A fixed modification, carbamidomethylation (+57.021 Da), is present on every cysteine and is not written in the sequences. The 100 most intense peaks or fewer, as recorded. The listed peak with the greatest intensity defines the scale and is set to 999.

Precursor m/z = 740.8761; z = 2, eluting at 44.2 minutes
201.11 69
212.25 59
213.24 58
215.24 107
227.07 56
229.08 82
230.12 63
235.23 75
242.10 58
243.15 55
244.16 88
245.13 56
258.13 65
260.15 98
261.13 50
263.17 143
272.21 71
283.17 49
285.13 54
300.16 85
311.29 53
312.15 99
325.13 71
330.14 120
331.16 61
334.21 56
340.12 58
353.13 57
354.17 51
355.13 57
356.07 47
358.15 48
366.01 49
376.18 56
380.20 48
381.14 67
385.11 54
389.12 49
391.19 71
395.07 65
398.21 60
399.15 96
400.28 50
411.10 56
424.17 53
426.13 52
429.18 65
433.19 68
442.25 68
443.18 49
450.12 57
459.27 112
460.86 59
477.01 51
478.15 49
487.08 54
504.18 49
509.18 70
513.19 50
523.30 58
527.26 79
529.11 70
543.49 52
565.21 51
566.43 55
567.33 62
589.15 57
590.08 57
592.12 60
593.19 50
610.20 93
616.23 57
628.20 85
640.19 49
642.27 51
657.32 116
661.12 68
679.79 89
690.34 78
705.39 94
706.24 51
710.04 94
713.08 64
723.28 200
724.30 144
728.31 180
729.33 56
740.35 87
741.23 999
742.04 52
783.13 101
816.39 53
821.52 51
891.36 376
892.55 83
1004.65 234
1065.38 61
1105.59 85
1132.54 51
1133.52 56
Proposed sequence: FDLTLYAQEQPR 99%
Molecular formula: C67H101N17O21
Error: +1.3 ppm
Bond coverage: 8 of 11
Source protein: Plipastatin synthase subunit C (ppsC, P39847)
Position in protein: 1424-1435
Residues whose order the peaks leave open: F1-D2, E9-Q10, P11-R12
Matched peaks: 235.23 = a2+, 263.17 = b2+, 272.21 = y2+, 358.15 = b3-H2O+, 376.18 = b3+, 459.27 = b4-H2O+, 529.11 = y4+, 657.32 = y5+, 728.31 = y6+, 729.33 = y6+ isotope, 891.36 = y7+, 892.55 = y7+ isotope, 1004.65 = y8+, 1105.59 = y9+

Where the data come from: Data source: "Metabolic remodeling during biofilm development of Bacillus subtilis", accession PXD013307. Species sampled: Bacillus subtilis subsp. subtilis NCIB 3610 = ATCC 6051 = DSM 10. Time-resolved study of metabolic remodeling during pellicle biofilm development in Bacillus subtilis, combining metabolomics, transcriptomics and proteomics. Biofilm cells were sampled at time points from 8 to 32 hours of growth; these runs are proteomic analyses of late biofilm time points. Enzyme: trypsin. Peptides were fragmented with HCD. Expect fragment mass errors of up to 0.5 m/z.